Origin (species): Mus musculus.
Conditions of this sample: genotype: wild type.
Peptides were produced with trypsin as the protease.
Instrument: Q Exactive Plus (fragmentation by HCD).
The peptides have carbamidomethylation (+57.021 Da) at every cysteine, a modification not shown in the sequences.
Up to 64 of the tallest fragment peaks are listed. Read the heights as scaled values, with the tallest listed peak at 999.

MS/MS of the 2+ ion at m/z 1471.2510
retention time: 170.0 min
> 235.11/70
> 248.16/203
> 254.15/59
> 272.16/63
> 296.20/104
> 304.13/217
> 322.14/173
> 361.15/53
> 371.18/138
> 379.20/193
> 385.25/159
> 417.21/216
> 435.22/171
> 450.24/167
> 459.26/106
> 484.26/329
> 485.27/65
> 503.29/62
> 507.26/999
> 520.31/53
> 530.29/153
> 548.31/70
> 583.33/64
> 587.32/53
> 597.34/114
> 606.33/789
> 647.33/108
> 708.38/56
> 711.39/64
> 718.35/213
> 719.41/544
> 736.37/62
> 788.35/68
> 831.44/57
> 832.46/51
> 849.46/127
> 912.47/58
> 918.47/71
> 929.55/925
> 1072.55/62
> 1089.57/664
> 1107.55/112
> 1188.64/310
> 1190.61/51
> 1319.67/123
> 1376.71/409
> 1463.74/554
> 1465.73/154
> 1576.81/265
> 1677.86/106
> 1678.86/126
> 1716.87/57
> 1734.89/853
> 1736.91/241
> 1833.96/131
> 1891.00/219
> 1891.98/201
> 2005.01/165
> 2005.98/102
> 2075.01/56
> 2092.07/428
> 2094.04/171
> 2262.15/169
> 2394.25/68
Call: YASILMGISNGVGTLSGMVCPIIVGAMTK as its M+1 isotope (0.80) or YASILMGISDGVGTLSGMVCPIIVGAMTK (0.10)
Measured neutral mass: 2940.487 Da (M+1 peak)
Peak annotations, taking the likeliest candidate:
235.11  b2+
248.16  y2+
254.15  int. ASI-H2O
272.16  int. ASI
304.13  b3-H2O+
322.14  b3+
371.18  int. CPI
379.20  y3+
385.25  int. ASIL
417.21  b4-H2O+
435.22  b4+
450.24  y4+
484.26  int. CPII
507.26  y5+
520.31  a5+
530.29  b5-H2O+
548.31  b5+
606.33  y6+
708.38  a7+
718.35  b7-H2O+
719.41  y7+
736.37  b7+
831.44  b8-H2O+
849.46  b8+
918.47  b9-H2O+
929.55  y9+
1072.55  y10-NH3+
1089.57  y10+
1107.55  b11+
1188.64  y11+
1319.67  y12+
1376.71  y13+
1463.74  y14+
1576.81  y15+
1677.86  y16+
1678.86  y16+ isotope
1716.87  y17-H2O+
1734.89  y17+
1833.96  y18+
1891.00  y19+
2005.01  y20+
2075.01  y21-NH3+
2092.07  y21+
2262.15  y23+